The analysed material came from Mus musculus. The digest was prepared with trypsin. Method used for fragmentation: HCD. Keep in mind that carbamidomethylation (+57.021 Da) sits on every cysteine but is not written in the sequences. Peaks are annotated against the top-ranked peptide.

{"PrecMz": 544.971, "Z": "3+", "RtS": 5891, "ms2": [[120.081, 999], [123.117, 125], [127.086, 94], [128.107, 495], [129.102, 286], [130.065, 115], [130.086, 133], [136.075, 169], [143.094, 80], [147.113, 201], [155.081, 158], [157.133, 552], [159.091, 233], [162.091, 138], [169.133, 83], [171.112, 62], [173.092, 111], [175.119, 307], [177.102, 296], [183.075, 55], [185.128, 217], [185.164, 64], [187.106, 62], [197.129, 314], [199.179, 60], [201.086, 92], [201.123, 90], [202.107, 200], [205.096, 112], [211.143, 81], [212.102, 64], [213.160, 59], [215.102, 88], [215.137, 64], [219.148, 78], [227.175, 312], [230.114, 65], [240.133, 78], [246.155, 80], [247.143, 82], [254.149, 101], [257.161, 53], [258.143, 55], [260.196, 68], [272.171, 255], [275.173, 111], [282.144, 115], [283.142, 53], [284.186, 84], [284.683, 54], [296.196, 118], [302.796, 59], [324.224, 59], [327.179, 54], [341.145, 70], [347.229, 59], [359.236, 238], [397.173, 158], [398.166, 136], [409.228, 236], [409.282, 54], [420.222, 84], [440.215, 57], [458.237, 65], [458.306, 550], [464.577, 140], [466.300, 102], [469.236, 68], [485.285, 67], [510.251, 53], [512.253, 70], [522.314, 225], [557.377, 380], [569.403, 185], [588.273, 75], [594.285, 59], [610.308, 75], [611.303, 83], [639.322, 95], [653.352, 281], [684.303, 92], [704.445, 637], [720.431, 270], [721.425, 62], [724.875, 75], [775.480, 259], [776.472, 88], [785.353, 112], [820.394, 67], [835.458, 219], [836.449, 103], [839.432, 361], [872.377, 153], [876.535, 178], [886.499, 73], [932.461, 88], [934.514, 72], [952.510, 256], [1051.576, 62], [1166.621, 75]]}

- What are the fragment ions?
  [(120.08, "immonium F"), (173.09, "a2"), (175.12, "y1"), (183.08, "b2-H2O"), (201.09, "b2"), (246.16, "y2"), (282.14, "b3-H2O"), (359.24, "y3"), (397.17, "b4-H2O"), (458.31, "y4"), (510.25, "b5-H2O"), (557.38, "y5"), (611.30, "b6-H2O"), (704.45, "y6"), (775.48, "y7"), (876.54, "y8")]

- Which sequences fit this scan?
  EAVDLTQTAFVVIAR 0.99

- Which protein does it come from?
  Phosphoacetylglucosamine mutase (Pgm3, Q9CYR6), residues 113 to 127.

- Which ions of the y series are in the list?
  y1, y2, y3, y4, y5, y6, y7 and y8.

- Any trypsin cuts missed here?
  Missed sites: 0.